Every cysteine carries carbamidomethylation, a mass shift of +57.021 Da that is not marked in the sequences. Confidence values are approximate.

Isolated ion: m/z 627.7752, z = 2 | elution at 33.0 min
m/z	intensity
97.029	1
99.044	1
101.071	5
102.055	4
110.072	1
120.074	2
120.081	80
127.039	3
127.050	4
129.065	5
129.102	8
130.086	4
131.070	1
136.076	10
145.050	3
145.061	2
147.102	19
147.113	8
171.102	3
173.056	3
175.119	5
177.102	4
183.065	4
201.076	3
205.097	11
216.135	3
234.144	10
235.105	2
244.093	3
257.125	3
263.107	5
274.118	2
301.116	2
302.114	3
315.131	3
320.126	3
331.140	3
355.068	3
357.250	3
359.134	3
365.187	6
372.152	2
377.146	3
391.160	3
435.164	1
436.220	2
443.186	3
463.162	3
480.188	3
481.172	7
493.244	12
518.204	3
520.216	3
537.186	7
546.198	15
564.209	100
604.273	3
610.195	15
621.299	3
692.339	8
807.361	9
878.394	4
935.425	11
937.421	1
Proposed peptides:
  GDFGADAQGAMSK: 99%
Calculated monoisotopic mass: 1253.5347 Da; Explained intensity: 44%; Bonds covered: 11 of 12; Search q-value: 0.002; Termini: one end was not made by the enzyme; Order not fixed by the main ion series: G1-D2
Labelled peaks: y1+ +K (147.113), y2+ +S (234.144), y3+ +M (365.187), y4+ +A (436.220), y5+ +G (493.244), y6+ +Q (621.299), y7+ +A (692.339), y8+ +D (807.361), y9+ +A (878.394), y10+ +G (935.425), b2+ +GD (173.056), b3+ +F (320.126), b4+ +G (377.146), y1-H2O+ (129.102), y1-NH3+ (130.086), y2-H2O+ (216.135), y6-NH3+ (604.273), b3-H2O+ (302.114), b4-H2O+ (359.134), a2+ (145.061), int. GAD (244.093), int. AQG (257.125), int. DAQ (315.131), int. DAQG (372.152), int. DFGA (391.160), Imm-Q (101.071), Imm-F (120.081)

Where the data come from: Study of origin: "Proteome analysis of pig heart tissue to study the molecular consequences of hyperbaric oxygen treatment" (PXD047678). The sample is from Sus scrofa domesticus. The digestion used trypsin. Setup: Q Exactive, HCD.